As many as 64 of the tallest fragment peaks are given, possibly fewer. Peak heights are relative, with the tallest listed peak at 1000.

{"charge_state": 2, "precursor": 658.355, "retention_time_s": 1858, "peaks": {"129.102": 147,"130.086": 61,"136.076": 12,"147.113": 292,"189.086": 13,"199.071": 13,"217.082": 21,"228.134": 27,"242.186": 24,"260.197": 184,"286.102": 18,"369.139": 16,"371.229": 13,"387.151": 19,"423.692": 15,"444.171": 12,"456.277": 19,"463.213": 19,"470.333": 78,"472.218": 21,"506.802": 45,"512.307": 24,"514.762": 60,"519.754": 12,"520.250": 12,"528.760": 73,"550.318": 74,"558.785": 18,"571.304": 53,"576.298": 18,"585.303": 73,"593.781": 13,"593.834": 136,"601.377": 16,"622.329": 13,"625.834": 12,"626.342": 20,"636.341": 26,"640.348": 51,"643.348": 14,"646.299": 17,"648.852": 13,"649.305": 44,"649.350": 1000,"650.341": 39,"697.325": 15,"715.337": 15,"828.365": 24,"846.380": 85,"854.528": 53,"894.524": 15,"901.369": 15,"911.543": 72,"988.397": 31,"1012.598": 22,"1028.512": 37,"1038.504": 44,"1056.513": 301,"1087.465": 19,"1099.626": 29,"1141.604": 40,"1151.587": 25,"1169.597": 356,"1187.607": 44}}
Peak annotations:
649.350,precursor-H2O++
1169.597,b11
1056.513,b10
147.113,y1
260.197,y2
129.102,y1-H2O
593.834,y11++
846.380,b8
470.333,y4
550.318,y10++
585.303,b11++
528.760,b10++
911.543,y8
130.086,y1-NH3
854.528,y7
506.802,y9++
1038.504,b10-H2O
1141.604,a11
1028.512,a10
1099.626,y10
1151.587,b11-H2O
242.186,y2-H2O
828.365,b8-H2O
1012.598,y9
217.082,b2
472.218,b9++
456.277,y8++
463.213,b9-H2O++
387.151,b4-H2O
286.102,b3-H2O
576.298,b11-H2O++
601.377,y5
715.337,b7
894.524,y8-NH3
423.692,b8++
697.325,b7-H2O
189.086,a2
199.071,b2-H2O
520.250,b10-NH3++
519.754,b10-H2O++
444.171,b5-H2O
Call: ESSTGPRMPLLK (prob. 0.99)
Modifications: none
Chemical formula: C56H98N16O18S
Backbone bonds with an ion: 10 of 11
Precursor neutral mass: 1314.695 Da
Stretches of unproven order: P6-R7

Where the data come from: Experimental condition: run type: standard. Fragmentation: HCD. Sample: chemically synthesised peptides.